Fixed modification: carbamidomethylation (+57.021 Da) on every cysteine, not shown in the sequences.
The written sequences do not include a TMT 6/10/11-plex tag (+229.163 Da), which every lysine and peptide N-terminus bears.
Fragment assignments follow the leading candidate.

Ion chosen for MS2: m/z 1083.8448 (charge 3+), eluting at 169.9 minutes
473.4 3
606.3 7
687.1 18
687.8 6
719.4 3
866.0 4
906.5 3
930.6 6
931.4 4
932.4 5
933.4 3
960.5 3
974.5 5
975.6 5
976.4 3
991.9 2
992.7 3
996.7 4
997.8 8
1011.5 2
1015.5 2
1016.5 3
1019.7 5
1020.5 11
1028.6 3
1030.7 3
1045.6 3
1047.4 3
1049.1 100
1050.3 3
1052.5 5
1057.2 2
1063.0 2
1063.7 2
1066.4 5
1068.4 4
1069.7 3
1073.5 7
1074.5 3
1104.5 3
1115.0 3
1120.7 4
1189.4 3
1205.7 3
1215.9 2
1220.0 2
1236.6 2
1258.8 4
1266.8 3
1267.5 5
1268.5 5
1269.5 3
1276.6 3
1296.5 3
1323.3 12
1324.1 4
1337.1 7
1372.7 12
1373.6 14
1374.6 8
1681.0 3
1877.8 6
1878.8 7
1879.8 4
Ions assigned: 606.3: y6, 687.1: y13^2+, 719.4: y7, 932.4: b7, 933.4: b7 isotope, 991.9: y19^2+, 1047.4: b8, 1104.5: b9, 1267.5: b10, 1268.5: b10 isotope, 1372.7: y13, 1877.8: b16
Ranked matches: {"FPSGNTVDGYSSSDSFPSDPEQIGSSVTR": 0.90}
Explained intensity: 19%; Protein match: RalBP1-associated Eps domain-containing protein 1 (Reps1, O54916); Residues: 503-531; Taxon: Mus musculus; Measured neutral mass: 3248.513 Da; Order taken from the database: F1-V7, S11-F16, P17-Q22, G24-R29

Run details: Organism: Mus musculus. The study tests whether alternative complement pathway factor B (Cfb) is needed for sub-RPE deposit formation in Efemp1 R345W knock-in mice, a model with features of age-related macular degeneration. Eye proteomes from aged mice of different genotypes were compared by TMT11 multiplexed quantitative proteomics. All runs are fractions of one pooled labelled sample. The sample was digested using trypsin. Fragmentation: CID; instrument: Orbitrap Fusion Lumos. Fragment m/z values are accurate only to about 0.5.